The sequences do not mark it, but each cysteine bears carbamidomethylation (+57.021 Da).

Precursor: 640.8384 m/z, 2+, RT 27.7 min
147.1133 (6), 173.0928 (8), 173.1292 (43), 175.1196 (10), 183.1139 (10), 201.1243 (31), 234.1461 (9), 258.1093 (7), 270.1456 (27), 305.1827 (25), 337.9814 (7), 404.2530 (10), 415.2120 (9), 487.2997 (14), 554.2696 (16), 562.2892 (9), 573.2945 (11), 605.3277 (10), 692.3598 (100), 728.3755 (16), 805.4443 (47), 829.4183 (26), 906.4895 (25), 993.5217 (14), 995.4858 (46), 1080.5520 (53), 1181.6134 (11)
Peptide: VTSSTISSNVASK (very strong, 99%)
Chemical formula: C52H93N15O22; Theoretical neutral mass: 1279.6620 Da; Error: +0.2 ppm; Source protein: Keratin, type II cytoskeletal 2 epidermal (KRT2, P35908); Residues: 503-515; Protein's organism: Homo sapiens; Measured neutral mass: 1279.662 Da; Specificity: one end was not made by the enzyme; Order not fixed by the main ion series: S8-N9
Peak assignments: 147.1133: y1; 173.1292: a2; 183.1139: b2-H2O; 201.1243: b2; 234.1461: y2; 270.1456: b3-H2O; 305.1827: y3; 404.2530: y4; 605.3277: y6; 692.3598: y7; 805.4443: y8; 906.4895: y9; 993.5217: y10; 1080.5520: y11; 1181.6134: y12

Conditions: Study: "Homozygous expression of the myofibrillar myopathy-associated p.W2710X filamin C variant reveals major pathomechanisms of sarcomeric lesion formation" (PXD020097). The sample material stems from Mus musculus. Experimental condition: material: soleus muscle fiber sarcoplasm, laser-microdissected; extract: tryptic digest. The digesting enzyme was trypsin. For these measurements the instrument was Q Exactive.